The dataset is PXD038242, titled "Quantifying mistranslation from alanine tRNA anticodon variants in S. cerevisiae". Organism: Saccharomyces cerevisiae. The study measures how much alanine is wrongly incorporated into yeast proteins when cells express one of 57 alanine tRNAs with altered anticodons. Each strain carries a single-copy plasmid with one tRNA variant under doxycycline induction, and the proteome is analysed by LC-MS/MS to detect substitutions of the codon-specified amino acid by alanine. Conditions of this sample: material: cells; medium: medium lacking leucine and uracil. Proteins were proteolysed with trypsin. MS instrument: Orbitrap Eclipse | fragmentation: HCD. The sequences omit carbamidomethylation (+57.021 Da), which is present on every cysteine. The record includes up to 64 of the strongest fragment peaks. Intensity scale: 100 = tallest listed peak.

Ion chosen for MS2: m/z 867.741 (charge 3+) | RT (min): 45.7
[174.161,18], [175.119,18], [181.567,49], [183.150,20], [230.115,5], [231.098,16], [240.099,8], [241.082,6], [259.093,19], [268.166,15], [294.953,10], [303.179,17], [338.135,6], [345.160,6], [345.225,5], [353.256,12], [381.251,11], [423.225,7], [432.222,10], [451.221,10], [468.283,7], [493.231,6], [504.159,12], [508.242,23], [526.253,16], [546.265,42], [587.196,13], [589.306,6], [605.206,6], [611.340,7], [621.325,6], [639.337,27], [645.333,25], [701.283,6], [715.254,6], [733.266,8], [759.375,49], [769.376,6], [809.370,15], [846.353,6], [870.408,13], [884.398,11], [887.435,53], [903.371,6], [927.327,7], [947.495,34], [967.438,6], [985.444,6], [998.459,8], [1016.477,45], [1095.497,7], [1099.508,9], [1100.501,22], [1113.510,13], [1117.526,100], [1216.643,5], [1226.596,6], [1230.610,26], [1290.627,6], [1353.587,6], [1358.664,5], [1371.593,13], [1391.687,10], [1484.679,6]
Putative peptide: EEPIGISGDEDTQITEQNVNEQR [99%]
Chemical formula: C105H169N31O46; Calculated mass: 2600.1838 Da; Bond coverage: 14 of 22; Source protein: GTPase-activating protein GYP5 (GYP5, Q12344); Position in protein: 78-100; Measured neutral mass: 2600.201 Da
Labelled peaks:
* 175.12 = y1
* 303.18 = y2
* 432.22 = y3
* 546.27 = y4
* 645.33 = y5
* 759.38 = y6
* 887.44 = y7
* 1016.48 = y8
* 1117.53 = y9
* 1230.61 = y10
* 1358.66 = y11
* 259.09 = b2
* 526.25 = b5
* 639.34 = b6
* 1371.59 = b13
* 1484.68 = b14
* 870.41 = y7-NH3
* 998.46 = y8-H2O
* 1099.51 = y9-H2O
* 1100.50 = y9-NH3
* 241.08 = b2-H2O
* 338.14 = b3-H2O
* 451.22 = b4-H2O
* 508.24 = b5-H2O
* 621.33 = b6-H2O
* 1353.59 = b13-H2O
* 231.10 = a2
* 611.34 = a6
* 230.12 = int TQ
* 268.17 = int PIG
* 381.25 = int PIGI
* 468.28 = int PIGIS